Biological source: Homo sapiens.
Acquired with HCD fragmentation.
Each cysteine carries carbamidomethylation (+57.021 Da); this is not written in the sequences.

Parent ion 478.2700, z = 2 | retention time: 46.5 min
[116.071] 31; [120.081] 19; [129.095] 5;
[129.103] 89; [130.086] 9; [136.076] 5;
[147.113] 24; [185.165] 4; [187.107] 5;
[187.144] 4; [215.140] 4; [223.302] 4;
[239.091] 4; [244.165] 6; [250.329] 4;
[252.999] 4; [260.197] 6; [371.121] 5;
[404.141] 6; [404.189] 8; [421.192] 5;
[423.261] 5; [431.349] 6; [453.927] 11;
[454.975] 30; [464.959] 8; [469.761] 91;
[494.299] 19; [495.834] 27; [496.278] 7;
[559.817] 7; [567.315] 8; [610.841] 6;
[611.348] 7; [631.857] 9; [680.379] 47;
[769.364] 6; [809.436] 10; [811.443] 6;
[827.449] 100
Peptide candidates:
1. KFWAYLK - 0.90
Formula: C50H70N10O9 | Monoisotopic mass: 954.5327 Da | Error: -7.6 ppm | Matched intensity: 64% | Bonds covered: 6 of 6 | Protein's organism: Homo sapiens | Observed mass: 954.525 Da | Residues whose order the peaks leave open: none
Peak labels: 120.08 -> F immonium | 129.10 -> y1-18 | 130.09 -> y1-17 | 136.08 -> Y immonium | 147.11 -> y1 | 260.20 -> y2 | 423.26 -> y3 | 469.76 -> p-17^2 | 494.30 -> y4 | 680.38 -> y5 | 809.44 -> b6 | 827.45 -> y6